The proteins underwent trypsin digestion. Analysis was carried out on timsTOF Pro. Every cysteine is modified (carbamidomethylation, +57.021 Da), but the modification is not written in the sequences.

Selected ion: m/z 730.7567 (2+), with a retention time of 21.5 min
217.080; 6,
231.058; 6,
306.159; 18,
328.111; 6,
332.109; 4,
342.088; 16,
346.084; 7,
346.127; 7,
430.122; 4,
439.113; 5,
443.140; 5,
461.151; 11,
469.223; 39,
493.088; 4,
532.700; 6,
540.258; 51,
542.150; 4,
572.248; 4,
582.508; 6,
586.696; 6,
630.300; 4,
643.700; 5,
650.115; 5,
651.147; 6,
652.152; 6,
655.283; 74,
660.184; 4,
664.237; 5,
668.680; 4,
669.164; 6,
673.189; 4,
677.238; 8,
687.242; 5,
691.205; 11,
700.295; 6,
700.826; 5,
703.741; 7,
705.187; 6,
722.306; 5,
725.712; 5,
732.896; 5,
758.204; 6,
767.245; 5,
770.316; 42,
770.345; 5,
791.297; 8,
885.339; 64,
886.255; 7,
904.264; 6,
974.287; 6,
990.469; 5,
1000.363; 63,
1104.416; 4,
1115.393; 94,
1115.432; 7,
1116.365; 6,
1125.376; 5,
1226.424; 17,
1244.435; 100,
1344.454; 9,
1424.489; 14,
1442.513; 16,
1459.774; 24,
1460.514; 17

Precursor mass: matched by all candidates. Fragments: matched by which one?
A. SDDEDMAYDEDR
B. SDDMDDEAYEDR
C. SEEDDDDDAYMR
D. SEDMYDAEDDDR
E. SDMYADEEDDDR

Candidate C, SEEDDDDDAYMR. Matched b and y ion counts: 1 for A, 1 for B, 14 for C, 4 for D and 1 for E.

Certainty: confident, 99%
Annotation: y10 = 1244.435; y9 = 1115.393; y5 = 655.283; y7 = 885.339; y8 = 1000.363; y4 = 540.258; y6 = 770.316; y3 = 469.223; y2 = 306.159; p = 1460.514; y10-H2O = 1226.424; b6 = 691.205; b4 = 461.151; b3 = 346.127; b3-H2O = 328.111; b9-H2O = 974.287; b2 = 217.080; y11^2+ = 687.242; b4-H2O = 443.140; b6-H2O = 673.189